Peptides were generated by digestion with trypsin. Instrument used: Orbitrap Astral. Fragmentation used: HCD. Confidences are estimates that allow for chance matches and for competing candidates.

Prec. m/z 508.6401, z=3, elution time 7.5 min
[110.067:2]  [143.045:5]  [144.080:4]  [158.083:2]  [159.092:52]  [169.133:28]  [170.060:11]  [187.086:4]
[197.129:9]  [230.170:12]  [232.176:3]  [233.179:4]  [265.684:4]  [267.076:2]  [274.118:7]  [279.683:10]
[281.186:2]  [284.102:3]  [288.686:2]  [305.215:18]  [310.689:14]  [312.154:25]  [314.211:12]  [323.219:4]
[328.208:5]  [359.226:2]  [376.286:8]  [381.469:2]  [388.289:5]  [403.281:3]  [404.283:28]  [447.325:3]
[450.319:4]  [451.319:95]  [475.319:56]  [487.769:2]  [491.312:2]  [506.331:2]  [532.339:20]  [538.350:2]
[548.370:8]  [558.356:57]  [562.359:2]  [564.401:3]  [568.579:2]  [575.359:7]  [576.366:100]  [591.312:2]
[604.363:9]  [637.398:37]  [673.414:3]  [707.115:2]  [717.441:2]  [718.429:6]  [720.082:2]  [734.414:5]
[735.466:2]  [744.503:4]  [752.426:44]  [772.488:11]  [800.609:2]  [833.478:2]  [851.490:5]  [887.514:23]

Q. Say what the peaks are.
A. 451.319 -> y1 +K[TMTpro] | 637.398 -> y2 +W | 752.426 -> y3 +D | 851.490 -> y4 +V | 404.283 -> b1 +[TMTpro]-V | 475.319 -> b2 +A | 576.366 -> b3 +T | 673.414 -> b4 +P | 772.488 -> b5 +V | 887.514 -> b6 +D | 310.689 -> y2-NH3++ | 734.414 -> y3-H2O | 833.478 -> y4-H2O | 558.356 -> b3-H2O | 376.286 -> a1 | 447.325 -> a2 | 548.370 -> a3 | 169.133 -> int PV-CO | 197.129 -> int PV | 312.154 -> int PVD | 159.092 -> immonium W | 305.215 -> whole tag

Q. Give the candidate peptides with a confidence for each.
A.
1) [TMTpro]-VATPVDWK[TMTpro] - 99%

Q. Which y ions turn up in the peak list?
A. y1, y2, y3 and y4.

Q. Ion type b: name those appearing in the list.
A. b1, b2, b3, b4, b5 and b6.

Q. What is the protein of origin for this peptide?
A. Peroxiredoxin-6 (PRDX6, P30041), residues 175 to 182.